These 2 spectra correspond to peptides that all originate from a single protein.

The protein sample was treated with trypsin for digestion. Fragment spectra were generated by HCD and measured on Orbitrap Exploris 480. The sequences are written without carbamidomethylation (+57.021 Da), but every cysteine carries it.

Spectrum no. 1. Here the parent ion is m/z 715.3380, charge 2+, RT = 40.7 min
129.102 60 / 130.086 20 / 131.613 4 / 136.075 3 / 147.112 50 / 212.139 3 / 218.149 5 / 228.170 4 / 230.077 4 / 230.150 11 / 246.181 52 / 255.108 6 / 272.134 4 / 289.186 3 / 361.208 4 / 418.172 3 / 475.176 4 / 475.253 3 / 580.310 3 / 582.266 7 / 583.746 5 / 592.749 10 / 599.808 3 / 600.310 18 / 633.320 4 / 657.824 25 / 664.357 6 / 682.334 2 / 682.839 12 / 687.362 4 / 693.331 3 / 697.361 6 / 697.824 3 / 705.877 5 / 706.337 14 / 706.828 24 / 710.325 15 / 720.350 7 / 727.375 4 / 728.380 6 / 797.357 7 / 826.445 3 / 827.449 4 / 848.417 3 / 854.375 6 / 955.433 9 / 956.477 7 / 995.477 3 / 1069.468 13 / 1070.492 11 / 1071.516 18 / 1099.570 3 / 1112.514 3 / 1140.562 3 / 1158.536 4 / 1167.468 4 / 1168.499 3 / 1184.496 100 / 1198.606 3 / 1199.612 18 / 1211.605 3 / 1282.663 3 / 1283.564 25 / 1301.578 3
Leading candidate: DRYFQSGTNDVK (secure)
Peak annotations:
- 1184.496: b10+
- 129.102: y1-H2O+
- 246.181: y2+
- 147.112: y1+
- 1283.564: b11+
- 657.824: y11++
- 706.828: precursor-NH3++
- 130.086: y1-NH3+
- 710.325: b5+
- 706.337: precursor-H2O++
- 1069.468: b9+
- 592.749: b10++
- 955.433: b8+
- 797.357: b6+
- 720.350: y7+
- 582.266: b4+
- 255.108: b2-NH3+
- 854.375: b7+
- 583.746: b10-H2O++
- 1167.468: b10-NH3+
- 272.134: b2+
- 228.170: y2-H2O+
- 1158.536: y10+
- 361.208: y3+
- 633.320: y6+
- 230.077: int. ND
- 995.477: y9+
- 475.253: y4+
- 848.417: y8+
- 418.172: b3-NH3+
- 136.075: imm(Y)
- 682.334: a5+
Likely also present: TKKDEVFAGYAAK (2+, m/z 714.38): y2+ 218.149, b2+ 230.150, y3+ 289.186, y6+ 580.310, y7+ 727.375, y8+ 826.445, y11+ 1198.606

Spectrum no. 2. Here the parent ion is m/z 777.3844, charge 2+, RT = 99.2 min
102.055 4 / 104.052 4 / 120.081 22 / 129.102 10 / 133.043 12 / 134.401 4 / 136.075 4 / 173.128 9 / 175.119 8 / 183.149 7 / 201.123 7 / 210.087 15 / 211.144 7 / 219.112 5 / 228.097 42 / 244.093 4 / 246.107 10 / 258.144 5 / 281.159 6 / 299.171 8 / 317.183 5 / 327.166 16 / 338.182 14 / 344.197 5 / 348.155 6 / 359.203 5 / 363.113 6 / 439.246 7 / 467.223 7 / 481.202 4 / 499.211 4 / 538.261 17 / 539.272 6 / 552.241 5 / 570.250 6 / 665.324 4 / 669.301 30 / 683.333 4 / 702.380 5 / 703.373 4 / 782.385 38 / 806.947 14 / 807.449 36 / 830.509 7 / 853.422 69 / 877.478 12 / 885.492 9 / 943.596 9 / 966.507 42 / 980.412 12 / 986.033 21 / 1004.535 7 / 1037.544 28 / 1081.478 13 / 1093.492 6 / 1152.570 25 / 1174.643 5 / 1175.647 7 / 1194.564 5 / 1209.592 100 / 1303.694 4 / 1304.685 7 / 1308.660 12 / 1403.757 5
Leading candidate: GSTVGDALALMAEYR (secure)
Peak annotations:
- 1209.592: y11+
- 853.422: y7+
- 228.097: b3-H2O+
- 966.507: y8+
- 782.385: y6+
- 669.301: y5+
- 1037.544: y9+
- 1152.570: y10+
- 538.261: y4+
- 327.166: b4-H2O+
- 338.182: y2+
- 1308.660: y12+
- 246.107: b3+
- 173.128: int. TV-CO
- 175.119: y1+
- 467.223: y3+
- 201.123: int. TV
- 570.250: b7-H2O+
- 258.144: int. TVG
- 499.211: b6-H2O+
- 683.333: b8-H2O+
- 136.075: imm(Y)
- 102.055: imm(E)
- 104.052: imm(M)
- 244.093: int. GDA

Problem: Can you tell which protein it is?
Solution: Inosine-5'-monophosphate dehydrogenase (guaB, A0A139LT80, Bacteroides intestinalis).

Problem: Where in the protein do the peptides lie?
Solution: GSTVGDALALMAEYR (107-121), DRYFQSGTNDVK (403-414).

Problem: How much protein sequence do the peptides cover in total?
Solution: Covered: 27 of 491 residues = 5%.